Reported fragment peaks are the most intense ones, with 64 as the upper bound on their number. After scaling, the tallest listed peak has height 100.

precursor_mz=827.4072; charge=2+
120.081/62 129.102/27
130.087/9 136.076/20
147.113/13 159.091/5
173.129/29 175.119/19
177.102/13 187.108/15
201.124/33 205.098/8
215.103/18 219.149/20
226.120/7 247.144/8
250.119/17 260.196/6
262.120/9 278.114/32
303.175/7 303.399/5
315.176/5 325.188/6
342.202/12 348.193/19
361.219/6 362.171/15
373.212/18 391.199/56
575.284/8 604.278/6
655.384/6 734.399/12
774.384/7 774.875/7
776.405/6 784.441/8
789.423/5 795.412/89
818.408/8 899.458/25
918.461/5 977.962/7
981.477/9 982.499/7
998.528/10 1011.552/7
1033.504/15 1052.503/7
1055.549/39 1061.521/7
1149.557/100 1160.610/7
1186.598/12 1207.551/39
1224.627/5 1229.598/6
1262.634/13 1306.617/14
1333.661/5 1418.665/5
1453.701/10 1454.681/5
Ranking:
1) TVFVC[Propionamide]DEDATLELK - 0.90
Modifications: propionamide on C5 | Precursor mass error: +1.9 ppm | Share of listed intensity explained: 26% | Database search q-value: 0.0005 | Source protein: Glucosamine-6-phosphate deaminase 1 (GNPDA1, P46926) | Measured neutral mass: 1652.800 Da
Annotation: 147.113 [y1], 260.196 [y2], 1033.504 [y9], 1207.551 [y10], 604.278 [y10^2], 1306.617 [y11], 201.124 [b2], 348.193 [b3], 129.102 [y1-18], 130.087 [y1-17], 173.129 [a2], 120.081 [immonium F]

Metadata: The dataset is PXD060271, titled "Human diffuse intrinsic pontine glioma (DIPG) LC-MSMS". The sample is from Homo sapiens. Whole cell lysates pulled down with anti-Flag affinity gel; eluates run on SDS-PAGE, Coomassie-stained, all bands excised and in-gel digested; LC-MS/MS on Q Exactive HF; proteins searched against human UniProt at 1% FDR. Sample details: material: cells; extract: anti-Flag immunoprecipitation. Digestion was done with trypsin. Precursors were fragmented using HCD; instrument: Q Exactive HF.